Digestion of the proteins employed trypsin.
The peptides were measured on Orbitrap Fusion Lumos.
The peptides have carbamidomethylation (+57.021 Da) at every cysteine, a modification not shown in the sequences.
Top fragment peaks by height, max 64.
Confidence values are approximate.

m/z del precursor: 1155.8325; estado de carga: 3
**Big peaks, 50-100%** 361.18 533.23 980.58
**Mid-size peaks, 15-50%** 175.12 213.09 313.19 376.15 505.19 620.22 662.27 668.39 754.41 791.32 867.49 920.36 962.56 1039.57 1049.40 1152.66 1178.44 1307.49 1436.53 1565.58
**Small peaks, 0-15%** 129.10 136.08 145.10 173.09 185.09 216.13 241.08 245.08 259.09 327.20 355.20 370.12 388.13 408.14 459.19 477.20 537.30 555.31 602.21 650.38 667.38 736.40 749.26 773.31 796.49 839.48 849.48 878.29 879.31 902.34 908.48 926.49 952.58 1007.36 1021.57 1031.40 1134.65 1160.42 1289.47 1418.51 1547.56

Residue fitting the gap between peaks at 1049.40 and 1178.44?
Peak-to-peak difference 129.04; matches glutamate (E), residue mass 129.04.

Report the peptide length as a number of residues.
A total of 31 residues.

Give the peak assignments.
y1+ +R = 175.12, y3+ +GE = 361.18, y5+ +GD = 533.23, y6+ +E = 662.27, y7+ +E = 791.32, y8+ +E = 920.36, y9+ +E = 1049.40, y10+ +E = 1178.44, y11+ +E = 1307.49, y12+ +E = 1436.53, y13+ +E = 1565.58, b2+ +AT = 173.09, b10+ = 926.49, b11+ +L = 1039.57, b12+ +L = 1152.66, y4-NH3+ = 459.19, y7-H2O+ = 773.31, y8-H2O+ = 902.34, y9-H2O+ = 1031.40, y10-H2O+ = 1160.42, y11-H2O+ = 1289.47, y12-H2O+ = 1418.51, y13-H2O+ = 1547.56, b10-H2O+ = 908.48, b11-H2O+ = 1021.57, b12-H2O+ = 1134.65, a2+ = 145.10, internal PS = 185.09, internal PD = 213.09, internal SK = 216.13, internal EE-H2O = 241.08, internal ED = 245.08, internal EE = 259.09, internal PSK = 313.19, internal PSGL = 355.20, internal EEE-H2O = 370.12, internal PDY = 376.15, internal EEE = 388.13, internal DYE = 408.14, internal PDYE = 505.19, internal PSGLSL = 555.31, internal PDYED = 620.22, internal PDYEDE = 749.26, imm. Y = 136.08

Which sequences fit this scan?
ATPSKPSGLSLLPDYEDEEEEEEEEEGDGER [near certain, 99%]